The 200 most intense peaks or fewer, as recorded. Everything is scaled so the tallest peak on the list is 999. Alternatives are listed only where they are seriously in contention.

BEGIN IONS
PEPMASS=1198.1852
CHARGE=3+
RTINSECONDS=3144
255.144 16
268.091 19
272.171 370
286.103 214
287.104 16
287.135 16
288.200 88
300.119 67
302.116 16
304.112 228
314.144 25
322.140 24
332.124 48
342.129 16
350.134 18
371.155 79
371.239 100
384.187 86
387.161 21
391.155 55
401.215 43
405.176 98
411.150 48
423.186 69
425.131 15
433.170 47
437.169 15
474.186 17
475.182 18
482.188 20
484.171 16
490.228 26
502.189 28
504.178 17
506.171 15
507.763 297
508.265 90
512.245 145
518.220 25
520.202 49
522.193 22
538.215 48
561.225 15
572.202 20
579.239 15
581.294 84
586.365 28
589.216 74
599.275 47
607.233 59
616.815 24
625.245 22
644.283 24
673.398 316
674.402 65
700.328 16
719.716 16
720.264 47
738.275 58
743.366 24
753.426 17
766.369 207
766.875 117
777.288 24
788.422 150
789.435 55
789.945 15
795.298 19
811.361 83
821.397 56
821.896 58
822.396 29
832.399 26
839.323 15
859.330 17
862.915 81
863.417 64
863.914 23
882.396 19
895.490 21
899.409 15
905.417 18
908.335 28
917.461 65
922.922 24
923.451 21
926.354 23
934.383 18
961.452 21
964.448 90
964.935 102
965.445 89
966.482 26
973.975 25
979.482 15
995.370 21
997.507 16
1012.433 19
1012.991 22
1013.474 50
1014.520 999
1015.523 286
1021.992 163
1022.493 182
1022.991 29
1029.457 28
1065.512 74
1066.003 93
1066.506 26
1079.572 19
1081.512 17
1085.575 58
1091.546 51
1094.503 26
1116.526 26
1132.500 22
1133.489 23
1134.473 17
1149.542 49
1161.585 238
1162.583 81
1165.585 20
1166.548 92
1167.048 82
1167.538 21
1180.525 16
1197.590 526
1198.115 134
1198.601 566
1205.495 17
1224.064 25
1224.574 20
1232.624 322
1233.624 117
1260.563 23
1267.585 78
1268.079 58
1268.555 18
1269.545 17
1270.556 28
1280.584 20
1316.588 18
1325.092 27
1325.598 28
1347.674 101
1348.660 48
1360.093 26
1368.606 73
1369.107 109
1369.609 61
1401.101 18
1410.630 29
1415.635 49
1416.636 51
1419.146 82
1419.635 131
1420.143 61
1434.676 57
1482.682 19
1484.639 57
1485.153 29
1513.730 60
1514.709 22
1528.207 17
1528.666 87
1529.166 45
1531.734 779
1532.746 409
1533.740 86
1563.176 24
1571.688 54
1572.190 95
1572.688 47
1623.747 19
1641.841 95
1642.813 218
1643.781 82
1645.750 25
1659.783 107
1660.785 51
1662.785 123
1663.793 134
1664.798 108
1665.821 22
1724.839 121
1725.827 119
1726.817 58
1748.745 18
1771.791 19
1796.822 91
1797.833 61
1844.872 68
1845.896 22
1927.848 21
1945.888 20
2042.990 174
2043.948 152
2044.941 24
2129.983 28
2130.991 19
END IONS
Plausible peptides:
1. TDSFSSMTSDSDTTSPTGQQPSDAFPEDSSKVPR | very strong
Calculated mass: 3591.5431 Da; Mass error: -2.6 ppm; Explained intensity: 62%; From protein: Rho GTPase-activating protein 25 (ARHGAP25, P42331); Location: 393-426; Residues the ladder does not order: T1-S3, P16-T17, G18-Q19, S22-D23, S30-K31, P33-R34
Ions assigned: [(272.171, "y2"), (371.239, "y3"), (586.365, "y5"), (673.398, "y6"), (788.422, "y7"), (917.461, "y8"), (1014.520, "y9"), (507.763, "y9++"), (1161.585, "y10"), (581.294, "y10++"), (1232.624, "y11"), (616.815, "y11++"), (1434.676, "y13"), (1531.734, "y14"), (766.369, "y14++"), (1659.783, "y15"), (1844.872, "y17"), (2042.990, "y19"), (1021.992, "y19++"), (2129.983, "y20"), (1065.512, "y20++"), (1166.548, "y22++"), (1224.064, "y23++"), (1267.585, "y24++"), (1325.092, "y25++"), (1368.606, "y26++"), (1419.146, "y27++"), (1484.639, "y28++"), (1571.688, "y30++"), (304.112, "b3"), (538.215, "b5"), (625.245, "b6"), (255.144, "y2-NH3"), (997.507, "y9-NH3"), (1513.730, "y14-H2O"), (1514.709, "y14-NH3"), (821.397, "y15-H2O++"), (964.448, "y18-H2O++"), (964.935, "y18-NH3++"), (1012.991, "y19-H2O++"), (1013.474, "y19-NH3++"), (1316.588, "y25-NH3++"), (1360.093, "y26-NH3++"), (1410.630, "y27-NH3++"), (1563.176, "y30-NH3++"), (286.103, "b3-H2O"), (433.170, "b4-H2O"), (520.202, "b5-H2O"), (607.233, "b6-H2O"), (738.275, "b7-H2O"), (839.323, "b8-H2O"), (926.354, "b9-H2O"), (287.135, "int(TGQ)"), (300.119, "int(PSD)"), (314.144, "int(GQQ)"), (322.140, "int(SFS)"), (332.124, "int(DSF-H2O)"), (342.129, "int(PED)"), (350.134, "int(DSF)"), (371.155, "int(PSDA)"), (384.187, "int(PTGQ)"), (437.169, "int(DSFS)"), (512.245, "int(PTGQQ)"), (518.220, "int(PSDAF)"), (644.283, "int(PEDSSK)"), (287.104, "b3-H2O isotope"), (508.265, "y9++ isotope"), (674.402, "y6 isotope"), (766.875, "y14++ isotope"), (821.896, "y15-H2O++ isotope"), (822.396, "y15-H2O++ 2nd isotope"), (965.445, "y18-NH3++ isotope"), (1015.523, "y9 isotope"), (1022.493, "y19++ isotope"), (1022.991, "y19++ 2nd isotope"), (1162.583, "y10 isotope"), (1167.048, "y22++ isotope"), (1224.574, "y23++ isotope"), (1233.624, "y11 isotope"), (1268.079, "y24++ isotope"), (1325.598, "y25++ isotope"), (1369.107, "y26++ isotope"), (1369.609, "y26++ 2nd isotope"), (1485.153, "y28++ isotope"), (1532.746, "y14 isotope"), (1533.740, "y14 2nd isotope"), (1572.190, "y30++ isotope"), (1572.688, "y30++ 2nd isotope"), (1660.785, "y15 isotope"), (2130.991, "y20 isotope")]

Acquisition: In terms of species, the sample is from Homo sapiens. Experimental condition: clinical group: rheumatoid arthritis; material: CD4+ T cells; treatment: tocilizumab; time: 4 months; method: LC-MS/MS Q Exactive. Digested with trypsin. Method used for fragmentation: HCD.